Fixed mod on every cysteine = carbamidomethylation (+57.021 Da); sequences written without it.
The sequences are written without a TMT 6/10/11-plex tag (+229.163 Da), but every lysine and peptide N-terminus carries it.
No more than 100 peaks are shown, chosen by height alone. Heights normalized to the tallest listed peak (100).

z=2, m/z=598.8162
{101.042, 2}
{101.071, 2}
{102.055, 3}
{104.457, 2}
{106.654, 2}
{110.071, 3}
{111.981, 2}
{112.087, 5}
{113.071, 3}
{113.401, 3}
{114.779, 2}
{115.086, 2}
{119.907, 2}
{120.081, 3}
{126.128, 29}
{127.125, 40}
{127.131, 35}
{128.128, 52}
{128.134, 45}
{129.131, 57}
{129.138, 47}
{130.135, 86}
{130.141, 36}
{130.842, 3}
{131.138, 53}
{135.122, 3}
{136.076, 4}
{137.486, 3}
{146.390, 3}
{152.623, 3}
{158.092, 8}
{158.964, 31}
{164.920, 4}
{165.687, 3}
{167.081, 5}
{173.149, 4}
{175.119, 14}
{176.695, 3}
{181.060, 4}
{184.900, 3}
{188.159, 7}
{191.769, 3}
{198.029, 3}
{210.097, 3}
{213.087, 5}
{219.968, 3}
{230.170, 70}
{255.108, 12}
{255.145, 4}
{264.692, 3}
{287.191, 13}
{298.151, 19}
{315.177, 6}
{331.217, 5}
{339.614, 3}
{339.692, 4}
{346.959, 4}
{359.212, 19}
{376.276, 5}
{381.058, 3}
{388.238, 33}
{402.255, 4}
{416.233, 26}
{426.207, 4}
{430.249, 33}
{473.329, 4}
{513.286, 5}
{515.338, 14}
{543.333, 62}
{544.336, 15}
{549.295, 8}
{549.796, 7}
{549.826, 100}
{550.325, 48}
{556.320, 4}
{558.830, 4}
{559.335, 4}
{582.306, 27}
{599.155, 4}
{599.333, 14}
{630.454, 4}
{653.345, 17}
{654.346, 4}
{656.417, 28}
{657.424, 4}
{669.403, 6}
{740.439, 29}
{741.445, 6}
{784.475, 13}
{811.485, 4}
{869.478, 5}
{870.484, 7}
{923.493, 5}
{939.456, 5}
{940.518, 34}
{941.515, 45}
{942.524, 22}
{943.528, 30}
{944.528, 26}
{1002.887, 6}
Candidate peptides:
* EALLQAS[Phospho]R (99%)
Modifications: phosphorylation on S7; Chemical formula: C45[13C]4H87N13[15N]O18P; Calculated monoisotopic mass: 1195.6165 Da; Share of listed intensity explained: 64%; Backbone bonds with an ion: 6 of 7; From protein: Moesin (MSN, P26038); Taxon: Homo sapiens; Order taken from the database: A6-S7
Ions assigned: 101.071 immonium Q; 102.055 immonium E; 112.087 immonium R-NH3; 126.128 reporter ion; 127.125 reporter ion; 127.131 reporter ion; 128.128 reporter ion; 128.134 reporter ion; 129.131 reporter ion; 129.138 reporter ion; 130.135 reporter ion; 130.141 reporter ion; 131.138 reporter ion; 158.092 y1-NH3; 175.119 y1; 230.170 tag ion; 315.177 y3-H3PO4; 331.217 a1; 359.212 b1; 402.255 a2; 430.249 b2; 515.338 a3; 543.333 b3; 544.336 b3 isotope; 549.826 parent-H3PO4^2+; 550.325 parent-H3PO4^2+ isotope; 556.320 y5-H3PO4; 656.417 b4; 657.424 b4 isotope; 669.403 y6-H3PO4; 740.439 y7-H3PO4; 741.445 y7-H3PO4 isotope; 784.475 b5

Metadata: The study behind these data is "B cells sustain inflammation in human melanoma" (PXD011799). Sample origin: Homo sapiens. The study asks how melanoma-secreted factors change tumor-associated and peripheral blood B cells. EBV-immortalized B cells from melanoma patients were cultured in autologous melanoma-conditioned medium or control (mock) medium and profiled by TMT-labelled proteomics and phosphoproteomics alongside RNA-seq. Sample details: material: EBV-immortalized B cells (peripheral blood and tumor-associated); extract: TiO2 phosphopeptide enrichment; fraction: 9. The peptides come from proteins digested with trypsin. Mass spectrometer Orbitrap Fusion Lumos, fragmentation HCD.